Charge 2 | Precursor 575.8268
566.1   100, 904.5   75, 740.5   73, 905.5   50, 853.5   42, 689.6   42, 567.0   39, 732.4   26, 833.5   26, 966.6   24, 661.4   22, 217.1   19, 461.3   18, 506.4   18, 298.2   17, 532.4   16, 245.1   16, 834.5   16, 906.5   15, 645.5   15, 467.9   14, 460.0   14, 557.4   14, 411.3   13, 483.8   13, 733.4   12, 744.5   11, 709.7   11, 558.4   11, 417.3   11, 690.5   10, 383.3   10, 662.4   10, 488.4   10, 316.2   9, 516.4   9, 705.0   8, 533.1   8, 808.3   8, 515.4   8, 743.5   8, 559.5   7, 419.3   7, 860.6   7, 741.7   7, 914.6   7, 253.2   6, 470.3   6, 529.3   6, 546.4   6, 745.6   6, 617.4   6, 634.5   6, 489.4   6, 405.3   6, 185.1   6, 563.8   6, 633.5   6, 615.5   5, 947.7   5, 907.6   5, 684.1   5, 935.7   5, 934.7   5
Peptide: IAIIYASQSGK (firm)
Molecular formula: C52H87N13O16 | Calculated monoisotopic mass: 1149.6394 Da | Error: -0.3 ppm | Explained intensity: 29% | Observed mass: 1149.639 Da | Residues the ladder does not order: I1-A2, Y5-A6, G10-K11
Assigned peaks:
b2: 185.1
b3: 298.2
a4: 383.3
b4: 411.3
y4: 419.3
y9++: 483.8
y5: 506.4
a5: 546.4
a6: 617.4
b6: 645.5
b7: 732.4
b7 isotope: 733.4
y7: 740.5
y8: 853.5
b8: 860.6
b9: 947.7
y9: 966.6

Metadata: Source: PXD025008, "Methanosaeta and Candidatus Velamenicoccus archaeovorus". Sample details: run type: fraction series; organism: Methanosaeta and Candidatus Velamenicoccus archaeovorus (enrichment culture); material: cells; medium: methanogenic medium with limonene as carbon source; fraction: gel slice 10. Peptides were produced with trypsin as the protease. Tandem mass spectra were obtained on LTQ Orbitrap Velos by means of CID fragmentation. Low-resolution MS/MS; allow 0.5 m/z on fragment masses.